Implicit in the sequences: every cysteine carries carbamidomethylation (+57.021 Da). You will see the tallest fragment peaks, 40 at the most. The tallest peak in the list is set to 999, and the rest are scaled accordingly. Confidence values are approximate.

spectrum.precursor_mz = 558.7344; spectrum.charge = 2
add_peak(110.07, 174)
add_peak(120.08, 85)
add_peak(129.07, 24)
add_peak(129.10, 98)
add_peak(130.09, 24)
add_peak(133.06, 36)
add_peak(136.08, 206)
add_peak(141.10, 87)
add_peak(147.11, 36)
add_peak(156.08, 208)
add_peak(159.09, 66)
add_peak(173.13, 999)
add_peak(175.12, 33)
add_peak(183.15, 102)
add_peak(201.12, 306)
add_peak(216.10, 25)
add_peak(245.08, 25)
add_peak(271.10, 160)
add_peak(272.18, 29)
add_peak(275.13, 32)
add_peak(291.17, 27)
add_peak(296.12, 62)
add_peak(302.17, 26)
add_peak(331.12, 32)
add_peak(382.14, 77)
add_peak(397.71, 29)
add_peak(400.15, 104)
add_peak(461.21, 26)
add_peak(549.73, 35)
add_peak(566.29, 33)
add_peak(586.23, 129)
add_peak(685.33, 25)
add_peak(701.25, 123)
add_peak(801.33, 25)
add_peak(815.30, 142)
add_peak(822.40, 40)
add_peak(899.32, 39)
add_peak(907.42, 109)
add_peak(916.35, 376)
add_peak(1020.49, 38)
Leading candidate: SLTNDWEDH
Match probability: 99%
Modifications: none
Error: +2.0 ppm
Bonds covered: 7 of 8
Precursor neutral mass: 1115.454 Da
Residues the ladder does not order: S1-L2
Peak identities: a2 at 173.13 | y7 at 916.35 | b2 at 201.12 | y1 at 156.08 | imm. H at 110.07 | y2 at 271.10 | y6 at 815.30 | y4 at 586.23 | y5 at 701.25 | y3 at 400.15 | y3-H2O at 382.14 | imm. W at 159.09 | y7-NH3 at 899.32 | p-H2O++ at 549.73 | internal TND at 331.12 | b3 at 302.17 | internal TN at 216.10 | internal ED at 245.08

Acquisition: organism=Homo sapiens. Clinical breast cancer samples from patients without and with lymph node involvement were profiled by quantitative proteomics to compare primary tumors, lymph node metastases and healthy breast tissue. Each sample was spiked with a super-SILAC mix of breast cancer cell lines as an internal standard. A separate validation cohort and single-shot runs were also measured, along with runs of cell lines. Conditions of this sample: material: cell line. MS2 fragmentation method: HCD.